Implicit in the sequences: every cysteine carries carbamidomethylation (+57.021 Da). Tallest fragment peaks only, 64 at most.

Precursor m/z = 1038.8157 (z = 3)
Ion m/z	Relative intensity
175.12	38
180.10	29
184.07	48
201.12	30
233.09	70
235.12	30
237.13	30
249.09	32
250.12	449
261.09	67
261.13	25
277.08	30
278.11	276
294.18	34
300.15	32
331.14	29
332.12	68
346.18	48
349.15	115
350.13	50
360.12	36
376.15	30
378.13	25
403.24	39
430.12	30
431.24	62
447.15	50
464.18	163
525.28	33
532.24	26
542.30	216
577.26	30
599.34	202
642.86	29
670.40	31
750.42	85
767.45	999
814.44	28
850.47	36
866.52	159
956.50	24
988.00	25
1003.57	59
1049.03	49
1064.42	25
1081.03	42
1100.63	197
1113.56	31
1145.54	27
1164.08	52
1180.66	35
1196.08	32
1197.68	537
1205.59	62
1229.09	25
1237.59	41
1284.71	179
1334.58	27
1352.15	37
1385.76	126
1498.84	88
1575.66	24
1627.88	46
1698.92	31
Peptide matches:
#1 NYADIM[Oxidation]TEGEM[Oxidation]EAELTSPPHVPKPVGNR (99%)
Precursor error: -5.8 ppm; Share of listed intensity explained: 89%; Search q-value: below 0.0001; Protein's organism: Flavobacterium johnsoniae; Observed mass: 3113.425 Da; Order not fixed by the main ion series: N1-Y2, G9-E10, M11-E12, P24-V25, G26-N27
Assigned peaks: y7 767.45, y11 1197.68, a2 250.12, b2 278.11, y5 542.30, y11++ 599.34, y10 1100.63, y12 1284.71, b4 464.18, y8 866.52, y13 1385.76, b3 349.15, y14 1498.84, y7-NH3 750.42, b3-NH3 332.12, b2-NH3 261.09, internal PPHV 431.24, y9 1003.57, y22-CH4SO++ 1164.08, b4-NH3 447.15, internal YAD 350.13, y20-CH4SO++ 1049.03, y3 346.18, y15 1627.88, y20++ 1081.03, y1 175.12, internal M[Oxidation]TE-H2O 360.12, y11-NH3 1180.66, y5-NH3 525.28, y22++ 1196.08, internal M[Oxidation]T 249.09, internal ADI 300.15, y21-CH4SO++ 1113.56, y16 1698.92, y6 670.40, internal HV 237.13, internal DIM[Oxidation] 376.15, internal PH 235.12, b5 577.26, internal EM[Oxidation] 277.08, y12++ 642.86, b3-H2O 331.14, y15++ 814.44, y21++ 1145.54, internal IM[Oxidation] 261.13, y18++ 988.00, internal M[Oxidation]TE 378.13

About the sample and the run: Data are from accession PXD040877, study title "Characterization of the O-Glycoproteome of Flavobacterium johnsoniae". Material from Flavobacterium johnsoniae UW101 was analysed. Cells fractionated into membrane, soluble and culture fluid; SDS-PAGE, 12 gel bands excised, in-gel trypsin digestion; label-free LC-MS/MS on Orbitrap Fusion Lumos. The sample: strain: UW101; material: soluble fraction; extract: SDS-PAGE gel bands, trypsin digest. The peptides result from digestion with trypsin. What were the spectra measured on? Orbitrap Fusion Lumos.